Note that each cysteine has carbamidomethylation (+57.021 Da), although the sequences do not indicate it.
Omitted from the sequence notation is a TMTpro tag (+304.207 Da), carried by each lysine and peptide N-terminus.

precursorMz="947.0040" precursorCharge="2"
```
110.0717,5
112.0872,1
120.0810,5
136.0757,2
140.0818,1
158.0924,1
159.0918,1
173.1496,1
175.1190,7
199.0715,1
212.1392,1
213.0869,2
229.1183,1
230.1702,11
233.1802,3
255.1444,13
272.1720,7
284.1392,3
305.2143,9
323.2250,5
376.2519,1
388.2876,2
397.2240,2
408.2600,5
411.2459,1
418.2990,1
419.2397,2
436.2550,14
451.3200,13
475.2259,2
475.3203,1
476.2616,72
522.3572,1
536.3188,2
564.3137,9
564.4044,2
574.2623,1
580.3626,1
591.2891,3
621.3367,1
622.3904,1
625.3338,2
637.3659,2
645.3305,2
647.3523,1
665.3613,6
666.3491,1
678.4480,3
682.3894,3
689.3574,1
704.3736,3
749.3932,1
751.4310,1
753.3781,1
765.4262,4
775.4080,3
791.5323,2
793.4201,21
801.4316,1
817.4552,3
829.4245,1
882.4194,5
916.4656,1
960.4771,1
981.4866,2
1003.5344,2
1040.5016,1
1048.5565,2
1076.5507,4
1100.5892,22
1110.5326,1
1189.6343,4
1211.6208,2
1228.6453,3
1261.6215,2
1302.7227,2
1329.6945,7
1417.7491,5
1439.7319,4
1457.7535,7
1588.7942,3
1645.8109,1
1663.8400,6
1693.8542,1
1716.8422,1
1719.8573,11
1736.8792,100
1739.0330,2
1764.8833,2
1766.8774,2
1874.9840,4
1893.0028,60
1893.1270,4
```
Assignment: MQTQPWLLDGFPR
P(correct): 0.99
Chemical formula: C81[13C]7H134N20[15N]2O22S
Theoretical neutral mass: 1891.9939 Da
Matched intensity: 59%
Bond coverage: 12 of 12
Protein match: Adenylate kinase 4, mitochondrial (AK4, A0A9F2QXL5)
Species: Python bivittatus
Precursor neutral mass: 1891.993 Da
Order not fixed by the main ion series: none
Explained peaks:
| m/z | ion |
|---|---|
| 175.1190 | y1 |
| 272.1720 | y2 |
| 419.2397 | y3 |
| 476.2616 | y4 |
| 591.2891 | y5 |
| 704.3736 | y6 |
| 817.4552 | y7 |
| 1003.5344 | y8 |
| 1100.5892 | y9 |
| 1228.6453 | y10 |
| 1329.6945 | y11 |
| 1457.7535 | y12 |
| 436.2550 | b1 |
| 564.3137 | b2 |
| 665.3613 | b3 |
| 793.4201 | b4 |
| 1076.5507 | b6 |
| 1189.6343 | b7 |
| 1302.7227 | b8 |
| 1417.7491 | b9 |
| 158.0924 | y1-NH3 |
| 255.1444 | y2-NH3 |
| 574.2623 | y5-NH3 |
| 1211.6208 | y10-NH3 |
| 1439.7319 | y12-H2O |
| 647.3523 | b3-H2O |
| 775.4080 | b4-H2O |
| 408.2600 | a1 |
| 536.3188 | a2 |
| 637.3659 | a3 |
| 765.4262 | a4 |
| 1048.5565 | a6 |
| 1893.0028 | precursor |
| 229.1183 | LD internal |
| 284.1392 | PW internal |
| 397.2240 | PWL internal |
| 625.3338 | PWLLD internal |
| 112.0872 | R-NH3 immonium |
| 120.0810 | F immonium |
| 159.0918 | W immonium |
| 305.2143 | whole tag |

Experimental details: Sample: Python bivittatus. The sample: material: heart ventricle tissue; mixed: pooled feeding timepoints (TMT multiplex). Proteins were cut into peptides with trypsin. Source instrument: Q Exactive HF-X. Charge deconvolution was applied to those fragments whose charge was readable.